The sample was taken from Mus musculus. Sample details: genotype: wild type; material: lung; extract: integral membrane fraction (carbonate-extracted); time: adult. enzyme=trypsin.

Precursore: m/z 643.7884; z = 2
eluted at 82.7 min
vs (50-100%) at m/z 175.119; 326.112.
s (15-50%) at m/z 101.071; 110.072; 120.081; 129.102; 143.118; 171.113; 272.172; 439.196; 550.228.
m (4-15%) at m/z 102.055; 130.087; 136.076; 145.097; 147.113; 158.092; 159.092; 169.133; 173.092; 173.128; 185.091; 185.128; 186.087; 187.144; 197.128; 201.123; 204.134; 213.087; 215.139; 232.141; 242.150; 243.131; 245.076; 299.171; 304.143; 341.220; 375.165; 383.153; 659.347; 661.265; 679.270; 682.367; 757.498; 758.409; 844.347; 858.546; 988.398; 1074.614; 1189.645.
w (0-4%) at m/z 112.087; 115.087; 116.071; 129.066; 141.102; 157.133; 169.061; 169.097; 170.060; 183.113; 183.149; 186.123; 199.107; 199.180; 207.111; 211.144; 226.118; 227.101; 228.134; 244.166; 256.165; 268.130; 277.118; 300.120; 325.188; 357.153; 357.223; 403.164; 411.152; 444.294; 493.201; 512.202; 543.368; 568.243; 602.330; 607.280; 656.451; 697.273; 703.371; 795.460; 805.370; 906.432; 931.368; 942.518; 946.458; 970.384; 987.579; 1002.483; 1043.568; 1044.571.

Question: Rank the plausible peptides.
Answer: GLQGSFEELC[Trioxidation]R (probable, 90%)

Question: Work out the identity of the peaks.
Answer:
- y1 +R, 175.119
- y2 +C[Trioxidation], 326.112
- y3 +L, 439.196
- y4 +E, 568.243
- y5 +E, 697.273
- y6 +F, 844.347
- y7 +S, 931.368
- y8 +G, 988.398
- b2 +GL, 171.113
- b3 +Q, 299.171
- y1-NH3, 158.092
- y4-H2O, 550.228
- y5-H2O, 679.270
- y8-H2O, 970.384
- a2, 143.118
- internal-QG, 186.087
- internal-EL-CO, 215.139
- internal-LQ, 242.150
- internal-EL, 243.131
- internal-FE, 277.118
- Q immonium, 101.071
- E immonium, 102.055
- R-NH3 immonium, 112.087
- F immonium, 120.081

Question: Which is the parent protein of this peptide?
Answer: Long-chain-fatty-acid--CoA ligase 1 (Acsl1, P41216), residues 617 to 627.

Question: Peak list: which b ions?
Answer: b2 and b3.